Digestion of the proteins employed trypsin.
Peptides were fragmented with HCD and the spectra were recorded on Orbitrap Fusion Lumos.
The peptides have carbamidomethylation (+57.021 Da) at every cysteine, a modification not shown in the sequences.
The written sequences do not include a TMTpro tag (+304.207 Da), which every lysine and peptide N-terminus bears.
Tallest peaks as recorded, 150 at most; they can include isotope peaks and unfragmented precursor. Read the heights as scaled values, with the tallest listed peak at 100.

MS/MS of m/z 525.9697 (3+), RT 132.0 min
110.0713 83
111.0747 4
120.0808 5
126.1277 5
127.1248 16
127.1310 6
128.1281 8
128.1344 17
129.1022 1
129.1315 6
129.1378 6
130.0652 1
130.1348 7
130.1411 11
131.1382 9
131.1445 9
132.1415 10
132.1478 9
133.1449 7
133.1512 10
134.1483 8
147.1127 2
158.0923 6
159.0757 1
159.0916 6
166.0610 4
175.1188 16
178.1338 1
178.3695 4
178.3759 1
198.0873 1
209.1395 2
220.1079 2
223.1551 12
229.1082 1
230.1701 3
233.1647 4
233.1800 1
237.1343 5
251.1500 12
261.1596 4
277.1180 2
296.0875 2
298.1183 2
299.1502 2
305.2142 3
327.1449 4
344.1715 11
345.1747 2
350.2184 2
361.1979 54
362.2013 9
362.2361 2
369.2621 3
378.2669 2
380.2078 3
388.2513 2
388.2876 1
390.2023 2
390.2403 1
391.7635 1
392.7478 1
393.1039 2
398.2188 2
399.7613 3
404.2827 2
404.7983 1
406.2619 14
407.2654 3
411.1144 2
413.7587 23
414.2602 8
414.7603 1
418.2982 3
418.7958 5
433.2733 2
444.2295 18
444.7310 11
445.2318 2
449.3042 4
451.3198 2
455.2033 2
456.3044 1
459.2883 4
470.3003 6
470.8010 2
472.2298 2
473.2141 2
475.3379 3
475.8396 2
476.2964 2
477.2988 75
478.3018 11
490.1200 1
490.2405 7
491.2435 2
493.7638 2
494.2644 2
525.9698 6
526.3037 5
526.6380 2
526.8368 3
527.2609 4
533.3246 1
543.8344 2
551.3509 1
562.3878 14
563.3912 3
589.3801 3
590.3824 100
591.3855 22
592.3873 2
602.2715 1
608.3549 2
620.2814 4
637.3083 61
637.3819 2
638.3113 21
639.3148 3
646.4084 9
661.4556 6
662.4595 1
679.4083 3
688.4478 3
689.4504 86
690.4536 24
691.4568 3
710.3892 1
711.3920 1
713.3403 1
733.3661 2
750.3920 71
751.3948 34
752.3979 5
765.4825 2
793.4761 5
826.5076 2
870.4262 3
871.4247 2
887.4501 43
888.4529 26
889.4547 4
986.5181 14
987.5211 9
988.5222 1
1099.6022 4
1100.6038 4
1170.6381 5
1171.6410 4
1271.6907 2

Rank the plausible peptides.
TAIVHLFEWR
Reliability: near certain

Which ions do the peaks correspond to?
b3 at 590.38; b4 at 689.45; imm. H at 110.07; b2 at 477.30; y5 at 750.39; y4 at 637.31; y2 at 361.20; y6 at 887.45; y5 isotope at 751.39; y6 isotope at 888.45; b4 isotope at 690.45; b5++ at 413.76; b3 isotope at 591.39; y4 isotope at 638.31; y6++ at 444.23; tag reporter at 128.13; y1 at 175.12; tag reporter at 127.12; a3 at 562.39; b1 at 406.26; y7 at 986.52; HL internal at 251.15; HL-CO internal at 223.16; y6++ isotope at 444.73; y2-NH3 at 344.17; tag reporter at 130.14; b2 isotope at 478.30; tag reporter at 132.14; tag reporter at 133.15; tag reporter at 131.14; y7 isotope at 987.52; tag reporter at 131.14; tag reporter at 132.15; y2 isotope at 362.20; tag reporter at 134.15; b5++ isotope at 414.26; tag reporter at 128.13; tag reporter at 133.14; tag reporter at 130.13; y3 at 490.24; tag reporter at 129.14; b6++ at 470.30; a4 at 661.46; precursor+++ at 525.97; imm. W at 159.09; tag reporter at 127.13; tag reporter at 129.13; y1-NH3 at 158.09; tag reporter at 126.13; imm. F at 120.08; VH internal at 237.13; precursor+++ isotope at 526.30; y9 at 1170.64; y5 2nd isotope at 752.40; y6 2nd isotope at 889.45; b2-H2O at 459.29; y8 at 1099.60; a2 at 449.30; HLFE internal at 527.26; imm. H isotope at 111.07; LF-CO internal at 233.16; y4-NH3 at 620.28; y9 isotope at 1171.64; LF internal at 261.16; y8 isotope at 1100.60; y4 2nd isotope at 639.31; a3 isotope at 563.39; y6-NH3 at 870.43; cleaved tag at 305.21; b4 2nd isotope at 691.46; b1 isotope at 407.27; b3 2nd isotope at 592.39; LFE internal at 390.20; VH-CO internal at 209.14; IVH internal at 350.22; precursor+++ 2nd isotope at 526.64; b8++ at 608.35; y5-NH3 at 733.37; FE internal at 277.12; HLF internal at 398.22; y3 isotope at 491.24; b5 at 826.51; y6++ 2nd isotope at 445.23; b7++ at 543.83; y6-NH3 isotope at 871.42; y3-NH3 at 473.21; y7++ isotope at 494.26; y2-NH3 isotope at 345.17; y3-H2O at 472.23; y7++ at 493.76; a1 at 378.27; b6++ isotope at 470.80; b5++ 2nd isotope at 414.76; a4 isotope at 662.46; y7 2nd isotope at 988.52

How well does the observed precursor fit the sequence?
Against the calculated m/z of 525.9704, the error is -1.3 ppm.

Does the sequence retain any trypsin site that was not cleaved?
None.